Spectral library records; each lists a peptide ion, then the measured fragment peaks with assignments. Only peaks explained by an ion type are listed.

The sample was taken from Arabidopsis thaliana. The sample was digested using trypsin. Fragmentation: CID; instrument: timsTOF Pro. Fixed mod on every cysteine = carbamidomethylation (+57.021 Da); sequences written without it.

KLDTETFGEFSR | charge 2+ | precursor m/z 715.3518
357.218 , 27 = b3
409.224 , 11 = y3
440.262 , 24 = b4-H2O
587.310 , 12 = b5
595.287 , 21 = y5
688.360 , 19 = b6
706.843 , 16 = precursor-NH3²⁺
725.331 , 12 = y6-NH3
742.363 , 22 = y6
843.413 , 100 = y7
972.459 , 36 = y8
1021.508 , 12 = b9
1073.500 , 41 = y9
1171.520 , 10 = y10-NH3
1188.533 , 163 = y10
1429.716 , 999 = precursor
Posterior probability: 0.99